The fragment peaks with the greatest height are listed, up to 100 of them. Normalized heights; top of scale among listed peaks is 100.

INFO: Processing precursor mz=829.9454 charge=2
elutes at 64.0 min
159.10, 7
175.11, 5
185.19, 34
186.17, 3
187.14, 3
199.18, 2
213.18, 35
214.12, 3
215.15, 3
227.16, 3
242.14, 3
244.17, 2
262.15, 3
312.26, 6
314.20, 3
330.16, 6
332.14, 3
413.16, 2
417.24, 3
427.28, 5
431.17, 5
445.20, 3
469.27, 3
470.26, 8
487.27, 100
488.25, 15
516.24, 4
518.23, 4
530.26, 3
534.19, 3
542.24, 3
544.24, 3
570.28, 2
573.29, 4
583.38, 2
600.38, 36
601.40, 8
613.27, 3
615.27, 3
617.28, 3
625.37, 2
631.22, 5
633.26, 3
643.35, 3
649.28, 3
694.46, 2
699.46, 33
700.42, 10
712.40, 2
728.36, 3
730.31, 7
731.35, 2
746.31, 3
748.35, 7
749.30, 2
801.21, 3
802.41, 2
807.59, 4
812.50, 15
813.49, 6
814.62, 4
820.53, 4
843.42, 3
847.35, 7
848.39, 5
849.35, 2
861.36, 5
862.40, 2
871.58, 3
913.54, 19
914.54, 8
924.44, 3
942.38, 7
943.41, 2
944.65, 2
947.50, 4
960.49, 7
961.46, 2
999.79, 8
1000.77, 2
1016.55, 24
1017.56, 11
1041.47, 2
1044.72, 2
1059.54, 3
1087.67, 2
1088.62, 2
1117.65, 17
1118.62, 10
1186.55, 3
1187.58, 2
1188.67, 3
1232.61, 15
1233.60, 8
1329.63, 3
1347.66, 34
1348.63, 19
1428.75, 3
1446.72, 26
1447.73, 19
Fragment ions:
175.11 → y1
262.15 → y2
487.27 → y4
600.38 → y5
699.46 → y6
812.50 → y7
913.54 → y8
1016.55 → y9
1117.65 → y10
1232.61 → y11
1347.66 → y12
1446.72 → y13
213.18 → b2
312.26 → b3
427.28 → b4
542.24 → b5
643.35 → b6
746.31 → b7
847.35 → b8
960.49 → b9
1059.54 → b10
244.17 → y2-H2O
469.27 → y4-H2O
470.26 → y4-NH3
583.38 → y5-NH3
1329.63 → y12-H2O
1428.75 → y13-H2O
625.37 → b6-H2O
728.36 → b7-H2O
942.38 → b9-H2O
1041.47 → b10-H2O
185.19 → a2
615.27 → a6
488.25 → y4 isotope
601.40 → y5 isotope
700.42 → y6 isotope
813.49 → y7 isotope
848.39 → b8 isotope
914.54 → y8 isotope
943.41 → b9-H2O isotope
961.46 → b9 isotope
1017.56 → y9 isotope
1118.62 → y10 isotope
1233.60 → y11 isotope
1348.63 → y12 isotope
1447.73 → y13 isotope
Proposed sequence: LVVDDTCTLVIPQSR
How sure: 99%
Runners-up: none in contention
PTMs: none
Molecular formula: C71H123N19O24S
Precursor error: +3.2 ppm
Source protein: Titin (TTN, Q8WZ42)
Position in protein: 17100-17114
Stretches of unproven order: L1-V2, P12-Q13

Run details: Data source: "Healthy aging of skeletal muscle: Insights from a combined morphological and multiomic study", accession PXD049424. The sample was sourced from Homo sapiens. Experimental condition: material: skeletal muscle biopsy; clinical group: healthy (no neuromuscular disorder); extract: whole tissue protein lysate, tryptic digest. Peptides were produced with trypsin as the protease. Precursors were fragmented using HCD; instrument: Orbitrap Fusion Lumos. MS2 resolution: low (0.5 m/z tolerance).